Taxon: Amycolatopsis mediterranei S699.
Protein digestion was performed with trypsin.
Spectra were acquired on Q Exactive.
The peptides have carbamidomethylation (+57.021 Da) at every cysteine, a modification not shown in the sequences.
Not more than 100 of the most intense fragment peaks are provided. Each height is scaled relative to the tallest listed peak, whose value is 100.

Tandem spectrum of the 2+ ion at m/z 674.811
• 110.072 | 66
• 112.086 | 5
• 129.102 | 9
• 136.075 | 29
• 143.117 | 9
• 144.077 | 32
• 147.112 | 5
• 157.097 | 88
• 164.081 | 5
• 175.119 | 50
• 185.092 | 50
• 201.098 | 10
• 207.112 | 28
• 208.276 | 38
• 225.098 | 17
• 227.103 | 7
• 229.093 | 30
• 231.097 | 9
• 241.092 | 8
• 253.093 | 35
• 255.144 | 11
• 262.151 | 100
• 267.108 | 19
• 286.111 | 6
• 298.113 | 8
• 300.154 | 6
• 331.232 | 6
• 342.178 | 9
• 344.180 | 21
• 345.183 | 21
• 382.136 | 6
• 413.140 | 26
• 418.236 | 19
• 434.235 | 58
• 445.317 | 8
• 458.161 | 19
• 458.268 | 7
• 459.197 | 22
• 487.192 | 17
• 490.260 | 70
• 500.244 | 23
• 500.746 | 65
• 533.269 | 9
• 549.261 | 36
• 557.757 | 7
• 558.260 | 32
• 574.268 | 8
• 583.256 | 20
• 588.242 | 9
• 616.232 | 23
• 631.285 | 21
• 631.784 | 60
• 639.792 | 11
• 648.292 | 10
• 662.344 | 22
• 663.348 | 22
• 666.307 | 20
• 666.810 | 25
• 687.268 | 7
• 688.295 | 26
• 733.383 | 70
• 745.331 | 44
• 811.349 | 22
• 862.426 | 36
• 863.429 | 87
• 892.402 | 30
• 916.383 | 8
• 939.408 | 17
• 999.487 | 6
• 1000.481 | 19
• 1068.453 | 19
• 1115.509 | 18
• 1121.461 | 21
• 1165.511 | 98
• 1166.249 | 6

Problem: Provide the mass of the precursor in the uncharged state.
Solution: Using (m/z − 1.00728) × 2, the mass is 1347.607 Da.

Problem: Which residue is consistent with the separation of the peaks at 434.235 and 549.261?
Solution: The gap equals 115.026 and corresponds to aspartate (D), which has a residue mass of 115.027.

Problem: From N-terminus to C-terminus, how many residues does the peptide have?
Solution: Number of residues: 12.

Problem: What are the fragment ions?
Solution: imm. H at 110.072, imm. R-NH3 at 112.086, imm. Y at 136.075, y1 at 175.119, a2 at 207.112, internal-AID at 300.154, internal-DHE at 382.136, y4 at 434.235, a4 at 459.197, b4 at 487.192, y9²⁺ at 500.244, y5 at 549.261, y10²⁺ at 557.757, a5 at 588.242, b5 at 616.232, y6 at 662.344, b6 at 687.268, y7 at 733.383, y8 at 862.426, y9 at 999.487

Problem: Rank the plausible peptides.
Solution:
* AYDHEAIDTSAR (confidence 0.99)
Likely also present: SPPEQYDDATAR, charge 2, m/z 675.30; its peaks: b2 at 185.092, y4 at 418.236, y5 at 533.269, y6 at 648.292, y8 at 939.408, y9 at 1068.453, y10 at 1165.511